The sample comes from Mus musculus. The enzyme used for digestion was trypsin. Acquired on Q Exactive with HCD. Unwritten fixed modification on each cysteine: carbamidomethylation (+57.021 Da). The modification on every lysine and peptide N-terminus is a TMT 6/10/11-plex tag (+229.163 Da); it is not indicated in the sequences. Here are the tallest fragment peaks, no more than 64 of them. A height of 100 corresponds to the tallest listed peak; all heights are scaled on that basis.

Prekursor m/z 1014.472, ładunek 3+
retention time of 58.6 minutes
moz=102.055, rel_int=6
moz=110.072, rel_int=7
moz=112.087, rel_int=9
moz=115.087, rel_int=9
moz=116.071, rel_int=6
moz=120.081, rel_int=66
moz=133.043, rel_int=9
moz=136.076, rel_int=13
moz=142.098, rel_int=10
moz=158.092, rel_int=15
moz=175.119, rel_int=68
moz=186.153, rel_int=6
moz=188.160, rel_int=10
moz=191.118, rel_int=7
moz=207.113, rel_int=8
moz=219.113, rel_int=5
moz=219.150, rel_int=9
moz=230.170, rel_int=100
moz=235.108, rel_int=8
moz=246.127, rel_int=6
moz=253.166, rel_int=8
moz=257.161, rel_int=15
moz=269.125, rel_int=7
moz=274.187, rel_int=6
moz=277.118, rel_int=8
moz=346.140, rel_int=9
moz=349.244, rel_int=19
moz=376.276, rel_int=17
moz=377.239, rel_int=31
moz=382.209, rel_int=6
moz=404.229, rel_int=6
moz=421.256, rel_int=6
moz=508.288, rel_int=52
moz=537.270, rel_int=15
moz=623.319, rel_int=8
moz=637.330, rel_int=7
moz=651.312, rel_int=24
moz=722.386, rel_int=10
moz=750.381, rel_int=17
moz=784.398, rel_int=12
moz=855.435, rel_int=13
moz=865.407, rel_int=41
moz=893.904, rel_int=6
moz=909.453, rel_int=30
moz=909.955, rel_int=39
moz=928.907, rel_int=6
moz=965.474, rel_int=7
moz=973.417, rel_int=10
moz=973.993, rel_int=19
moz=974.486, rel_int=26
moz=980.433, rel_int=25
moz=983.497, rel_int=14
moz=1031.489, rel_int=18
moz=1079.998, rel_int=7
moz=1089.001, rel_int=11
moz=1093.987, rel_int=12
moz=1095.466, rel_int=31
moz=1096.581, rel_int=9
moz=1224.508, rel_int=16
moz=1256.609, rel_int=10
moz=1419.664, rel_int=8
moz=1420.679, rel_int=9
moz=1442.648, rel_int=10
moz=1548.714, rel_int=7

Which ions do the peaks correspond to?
{"whole tag": 230.17, "y1": 175.12, "imm. F": 120.08, "y4": 508.29, "b5": 865.41, "y14²⁺ iso1": 909.96, "b1": 377.24, "b7": 1095.47, "y14²⁺": 909.45, "b6": 980.43, "b3": 651.31, "a1": 349.24, "y16²⁺": 1031.49, "b4": 750.38, "b8": 1224.51, "y1-NH3": 158.09, "y2-NH3": 257.16, "b2": 537.27, "y8": 983.50, "y7": 855.44, "imm. Y": 136.08, "y6": 784.40, "b15²⁺": 1093.99, "y17²⁺": 1089.00, "a4": 722.39, "y10": 1256.61, "b13²⁺": 973.42, "y9": 1096.58, "y11 iso1": 1420.68, "imm. R-NH3": 112.09, "imm. C(cam)": 133.04, "int(SF)": 235.11, "a3": 623.32, "y11": 1419.66, "int(FE)": 277.12, "int(SF-CO)": 207.11, "y5": 637.33, "int(AF-CO)": 191.12, "y12": 1548.71, "y17-H2O²⁺": 1080.00, "y2": 274.19, "y3-NH3": 404.23, "y3": 421.26, "imm. E": 102.06, "int(AF)": 219.11}

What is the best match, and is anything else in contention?
FCNVDDDELREYCIQAFESFVR
Conf.: near certain, 99%
Other candidates: none

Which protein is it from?
Cullin-associated NEDD8-dissociated protein 1 (Cand1, Q6ZQ38), residues 263 to 284.